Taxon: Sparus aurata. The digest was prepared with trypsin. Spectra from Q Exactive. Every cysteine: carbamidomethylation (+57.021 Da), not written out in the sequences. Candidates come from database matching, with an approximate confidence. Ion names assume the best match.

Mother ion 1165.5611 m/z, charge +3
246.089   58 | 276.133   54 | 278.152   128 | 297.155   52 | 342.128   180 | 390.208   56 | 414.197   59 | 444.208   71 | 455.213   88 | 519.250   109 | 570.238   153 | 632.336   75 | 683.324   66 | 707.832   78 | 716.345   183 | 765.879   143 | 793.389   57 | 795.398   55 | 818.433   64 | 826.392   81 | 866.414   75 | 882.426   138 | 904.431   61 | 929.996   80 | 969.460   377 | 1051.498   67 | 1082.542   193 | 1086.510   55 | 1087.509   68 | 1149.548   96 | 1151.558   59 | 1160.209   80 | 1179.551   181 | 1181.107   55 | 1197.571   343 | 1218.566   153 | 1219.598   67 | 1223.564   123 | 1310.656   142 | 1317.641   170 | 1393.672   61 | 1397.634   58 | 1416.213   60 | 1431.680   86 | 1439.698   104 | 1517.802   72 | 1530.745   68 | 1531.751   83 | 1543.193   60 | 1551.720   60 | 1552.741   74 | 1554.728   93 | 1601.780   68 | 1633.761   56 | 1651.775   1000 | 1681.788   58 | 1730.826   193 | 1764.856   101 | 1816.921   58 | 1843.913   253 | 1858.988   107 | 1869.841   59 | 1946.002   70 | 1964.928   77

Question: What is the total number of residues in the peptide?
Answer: A total of 30 residues.

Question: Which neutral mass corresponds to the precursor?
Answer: 3493.661 Da, i.e. (m/z − 1.00728) × 3.

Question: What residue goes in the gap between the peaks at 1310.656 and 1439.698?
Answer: The separation is 129.042, consistent with glutamate (E) at residue mass 129.043.

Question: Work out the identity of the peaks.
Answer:
390.208: y3 +QSR
519.250: y4 +E
632.336: y5 +I
795.398: y6 +Y
882.426: y7 +S
969.460: y8 +S
1082.542: y9 +I
1197.571: y10 +D
1310.656: y11 +I
1439.698: y12 +E
1554.728: y13 +D
1651.775: y14 +P
826.392: y14^2+
1764.856: y15 +L
1964.928: y17 +AE
444.208: b4
1218.566: b10
1317.641: b11 +V
1431.680: b12 +N
716.345: b12^2+
1530.745: b13 +V
765.879: b13^2+
1601.780: b14 +A
1730.826: b15 +E
1843.913: b16 +L
1179.551: y10-H2O
1633.761: y14-H2O
707.832: b12-NH3^2+
342.128: internal-PDE
414.197: internal-NVAE
455.213: internal-ELPD
570.238: internal-PDEID
683.324: internal-PDEIDI
1531.751: b13 iso1

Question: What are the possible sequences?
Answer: TLNDVQDRFEVNVAELPDEIDISSYIEQSR
How sure: 90%
Other candidates: nothing close

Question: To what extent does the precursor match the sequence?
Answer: The calculated value is m/z 1165.5689, and the resulting error is -6.7 ppm.